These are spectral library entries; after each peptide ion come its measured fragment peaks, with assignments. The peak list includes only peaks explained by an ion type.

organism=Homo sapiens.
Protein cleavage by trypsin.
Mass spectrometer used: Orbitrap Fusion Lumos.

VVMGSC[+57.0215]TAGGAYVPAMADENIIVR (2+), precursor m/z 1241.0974
171.148 4 a(2)+
175.118 6 y(1)+
614.393 6 y(5)+
743.444 9 y(6)+
788.338 3 b(8)-H2O+
929.497 6 y(8)+
991.424 6 b(11)+
1154.491 5 b(12)+
1228.632 100 y(11)+
1327.696 17 y(12)+
1490.765 23 y(13)+
1561.809 9 y(14)+
1618.801 5 y(15)+
1675.848 26 y(16)+
1746.875 7 y(17)+
1747.876 10 y(17)+ iso1
1847.964 4 y(18)+
P(correct): 0.99